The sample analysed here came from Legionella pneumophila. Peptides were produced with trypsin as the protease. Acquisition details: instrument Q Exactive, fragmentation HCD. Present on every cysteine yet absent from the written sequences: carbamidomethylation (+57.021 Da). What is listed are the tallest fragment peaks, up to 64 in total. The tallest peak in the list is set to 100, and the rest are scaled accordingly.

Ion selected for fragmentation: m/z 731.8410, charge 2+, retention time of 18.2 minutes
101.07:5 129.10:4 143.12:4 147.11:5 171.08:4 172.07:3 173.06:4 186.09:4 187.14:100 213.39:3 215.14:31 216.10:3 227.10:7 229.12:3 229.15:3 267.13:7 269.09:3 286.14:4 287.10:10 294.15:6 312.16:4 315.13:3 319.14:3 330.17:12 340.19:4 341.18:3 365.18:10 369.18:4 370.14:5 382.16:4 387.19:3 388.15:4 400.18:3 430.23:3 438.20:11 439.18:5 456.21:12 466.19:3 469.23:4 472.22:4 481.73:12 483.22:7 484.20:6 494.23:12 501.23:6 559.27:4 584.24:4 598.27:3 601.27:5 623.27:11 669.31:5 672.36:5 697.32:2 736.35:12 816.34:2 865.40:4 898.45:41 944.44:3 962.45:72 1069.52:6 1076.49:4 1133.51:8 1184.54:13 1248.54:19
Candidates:
* TLDGNPELEEAM(+15.99)K (confidence 99%)
Elemental formula: C60H99N15O25S
Intensity explained: 82%
Backbone bonds with an ion: 11 of 12
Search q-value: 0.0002
Source protein: Type 4 adapter protein IcmW (icmW, Q5ZS31)
Organism: Legionella pneumophila
Neutral mass: 1461.667 Da
Peak assignments: 129.10 -> y1-H2O, 147.11 -> y1, 172.07 -> GN internal, 173.06 -> DG internal, 187.14 -> a2, 215.14 -> b2, 227.10 -> PE internal, 229.12 -> LD internal, 286.14 -> LDG internal, 287.10 -> DGN internal, 294.15 -> y2, 312.16 -> b3-H2O, 330.17 -> b3, 340.19 -> PEL internal, 365.18 -> y3, 369.18 -> b4-H2O, 387.19 -> b4, 400.18 -> LDGN internal, 430.23 -> y4-CH4SO, 469.23 -> PELE internal, 481.73 -> y8++, 483.22 -> b5-H2O, 484.20 -> b5-NH3, 494.23 -> y4, 501.23 -> b5, 559.27 -> y5-CH4SO, 598.27 -> PELEE internal, 623.27 -> y5, 669.31 -> PELEEA internal, 672.36 -> y6-CH4SO, 736.35 -> y6, 865.40 -> y7, 898.45 -> y8-CH4SO, 944.44 -> y8-H2O, 962.45 -> y8, 1069.52 -> y10-CH4SO, 1076.49 -> y9, 1133.51 -> y10, 1184.54 -> y11-CH4SO, 1248.54 -> y11